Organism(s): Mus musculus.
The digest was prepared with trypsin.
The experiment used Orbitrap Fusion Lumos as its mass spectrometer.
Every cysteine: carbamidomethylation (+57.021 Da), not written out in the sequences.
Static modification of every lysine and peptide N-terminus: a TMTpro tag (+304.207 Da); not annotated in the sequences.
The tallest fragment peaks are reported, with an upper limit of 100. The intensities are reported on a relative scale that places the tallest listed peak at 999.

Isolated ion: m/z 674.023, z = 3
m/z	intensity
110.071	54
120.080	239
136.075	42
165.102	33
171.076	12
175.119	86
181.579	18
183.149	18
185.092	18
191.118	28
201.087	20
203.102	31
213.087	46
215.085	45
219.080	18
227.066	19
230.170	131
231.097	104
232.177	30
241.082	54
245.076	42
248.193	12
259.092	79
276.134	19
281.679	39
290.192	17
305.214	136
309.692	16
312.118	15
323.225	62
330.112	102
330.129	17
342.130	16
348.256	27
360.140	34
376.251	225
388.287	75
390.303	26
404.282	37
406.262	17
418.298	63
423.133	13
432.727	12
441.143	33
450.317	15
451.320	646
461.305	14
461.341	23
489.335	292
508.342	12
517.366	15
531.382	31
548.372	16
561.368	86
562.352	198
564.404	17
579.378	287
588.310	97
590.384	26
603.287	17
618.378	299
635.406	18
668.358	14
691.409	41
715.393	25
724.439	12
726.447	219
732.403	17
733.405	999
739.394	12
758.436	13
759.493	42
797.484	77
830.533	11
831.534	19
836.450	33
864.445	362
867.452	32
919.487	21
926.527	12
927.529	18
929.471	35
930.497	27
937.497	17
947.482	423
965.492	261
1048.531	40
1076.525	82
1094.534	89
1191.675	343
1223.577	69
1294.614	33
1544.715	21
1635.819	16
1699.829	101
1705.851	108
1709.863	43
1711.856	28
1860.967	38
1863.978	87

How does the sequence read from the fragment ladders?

Precursor m/z = 674.023, charge = 3+, neutral mass = 2019.047 Da.

The y-ion series, read from the C-terminus, with a start of 19.018 (water plus a proton):
y1 451.320: +432.302 = K(+304.21)
y2 579.378: +128.058 = Q
y3 726.447: +147.069 = F
y4 797.484: +71.037 = A
y5 926.527: +129.043 = E
Between the last y ion and the whole peptide (MH+): 1093.53 = a gap (residues unknown)

b-ion series, N-terminus onward, starting at 1.007 (a proton):
b1 376.251: +375.244 = A with the terminal +304.21
b2 489.335: +113.084 = L/I
b3 618.378: +129.043 = E
b4 733.405: +115.027 = D
b5 864.445: +131.040 = M
b6 965.492: +101.047 = T
b7 1094.534: +129.042 = E
b8 1223.577: +129.043 = E
b9 1294.614: +71.037 = A
Beyond the last b ion, up to the whole peptide (MH+, less water): 707.43 = a gap (residues unknown)

Match = AIEDMTEEAFQK, mass (calc.) = 2019.048 Da. The masses do not tell L from I, so that choice is not read from the ladders.

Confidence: 0.99
Annotation: F immonium 120.080, EA internal 201.087, TE-CO internal 203.102, TE-H2O internal 213.087, ED-H2O internal 227.066, TE internal 231.097, EE-H2O internal 241.082, ED internal 245.076, EE internal 259.092, FQ internal 276.134, y2-NH3^2 281.679, y2^2 290.192, cleaved tag 305.214, EEA-H2O internal 312.118, EEA internal 330.129, TEE-H2O internal 342.130, a1 348.256, TEE internal 360.140, b1 376.251, y1 451.320, a2 461.341, b2 489.335, y2-H2O 561.368, y2-NH3 562.352, y2 579.378, a3 590.384, b3 618.378, b4-H2O 715.393, y3 726.447, b4 733.405, y4 797.484, a5 836.450, b5 864.445, y5 926.527, a6 937.497, b6-H2O 947.482, b6 965.492, b7-H2O 1076.525, b7 1094.534, b8 1223.577, b9 1294.614